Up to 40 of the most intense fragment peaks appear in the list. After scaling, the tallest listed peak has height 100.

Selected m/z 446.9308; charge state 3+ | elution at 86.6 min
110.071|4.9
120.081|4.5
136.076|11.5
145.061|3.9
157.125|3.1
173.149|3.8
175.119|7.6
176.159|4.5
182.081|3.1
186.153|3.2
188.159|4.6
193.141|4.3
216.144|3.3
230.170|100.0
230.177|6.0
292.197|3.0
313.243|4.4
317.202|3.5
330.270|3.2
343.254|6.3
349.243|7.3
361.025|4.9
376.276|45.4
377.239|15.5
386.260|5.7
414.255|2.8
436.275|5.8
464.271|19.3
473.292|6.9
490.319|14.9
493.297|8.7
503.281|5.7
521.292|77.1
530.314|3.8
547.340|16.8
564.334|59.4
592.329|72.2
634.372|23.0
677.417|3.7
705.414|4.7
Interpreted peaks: 376.276 y1+ +K(tmt), 490.319 y2+ +N, 547.340 y3+ +G, 634.372 y4+ +S, 377.239 b1+ +(tmt)-F, 464.271 b2+ +S, 521.292 b3+ +G, 592.329 b4+ +A, 705.414 b5+ +I, 473.292 y2-NH3+, 530.314 y3-NH3+, 503.281 b3-H2O+, 349.243 a1+, 436.275 a2+, 493.297 a3+, 564.334 a4+, 677.417 a5+, 145.061 internal SG, 120.081 imm F, 230.170 intact tag
Interpretation: (tmt)-FSGAISGNK(tmt)
P(correct): 0.99
Runners-up: none found
Theoretical neutral mass: 1337.7709 Da; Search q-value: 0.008; Residues the ladder does not order: none

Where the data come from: This sample is of Sus scrofa domesticus origin. Recorded for this sample: material: lung tissue; tmt mix: control and hydrogen sulfide inhalation lung samples; fraction: fraction 4. enzyme=trypsin. The fragmentation method was HCD, and the measurements were made on Orbitrap Fusion Lumos.